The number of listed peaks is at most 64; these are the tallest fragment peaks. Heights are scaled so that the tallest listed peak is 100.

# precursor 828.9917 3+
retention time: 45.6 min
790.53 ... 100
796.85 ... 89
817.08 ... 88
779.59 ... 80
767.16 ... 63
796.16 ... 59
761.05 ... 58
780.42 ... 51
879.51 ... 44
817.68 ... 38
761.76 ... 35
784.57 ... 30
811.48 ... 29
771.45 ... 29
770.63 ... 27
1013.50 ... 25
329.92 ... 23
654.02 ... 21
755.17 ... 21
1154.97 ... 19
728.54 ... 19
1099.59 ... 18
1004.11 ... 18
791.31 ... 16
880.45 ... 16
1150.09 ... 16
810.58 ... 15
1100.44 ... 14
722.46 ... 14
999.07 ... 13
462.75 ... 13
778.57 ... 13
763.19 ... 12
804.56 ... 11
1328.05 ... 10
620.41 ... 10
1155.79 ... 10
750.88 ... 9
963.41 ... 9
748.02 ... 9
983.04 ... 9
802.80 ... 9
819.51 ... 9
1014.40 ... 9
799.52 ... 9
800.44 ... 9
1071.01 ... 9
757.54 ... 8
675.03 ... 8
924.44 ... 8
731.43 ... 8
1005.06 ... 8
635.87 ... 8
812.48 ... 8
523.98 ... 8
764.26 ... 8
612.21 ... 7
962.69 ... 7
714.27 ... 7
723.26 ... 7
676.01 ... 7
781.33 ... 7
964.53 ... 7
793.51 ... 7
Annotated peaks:
- y(8)++, 462.75
- y(13)++, 722.46
- y(14)++, 750.88
- y(21)+++, 767.16
- y(16)++, 879.51
- y(8)+, 924.44
- y(17)++, 962.69
- y(18)++, 1013.50
- y(19)++, 1071.01
- y(20)++, 1099.59
- y(21)++, 1150.09
Peptide: VSTGDTS[Phospho]PC[Carbamidomethyl]GTEDSSPASPMHER (85%); alternatively VSTGDT[Phospho]SPC[Carbamidomethyl]GTEDSSPASPMHER (5%)
These differ only in where the modification sits.
Modified residues: phosphorylation on S7 and carbamidomethylation on C9; Elemental formula: C94H150N29O44PS2; Calculated mass: 2483.9570 Da; Mass error: -1.5 ppm; Intensity explained: 16%; Bond coverage: 9 of 22; Observed mass: 2483.953 Da; Residues whose order the peaks leave open: V1-S2, P8-C9, T11-S15, P16-R23

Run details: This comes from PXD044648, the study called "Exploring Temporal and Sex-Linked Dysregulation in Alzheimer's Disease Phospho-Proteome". Material from Mus musculus was analysed. Global hippocampal phosphoproteome profiling of the 5XFAD familial Alzheimer's disease mouse model versus wild-type mice across three ages (three, six and nine months) with equal numbers of males and females. These runs belong to the nine-month time point. Sample details: material: hippocampus; time: 9 months of age; extract: TiO2-enriched phosphopeptides. The protease used was trypsin. MS instrument: LTQ Orbitrap Elite | fragmentation: CID. Fragment tolerance: 0.5 m/z.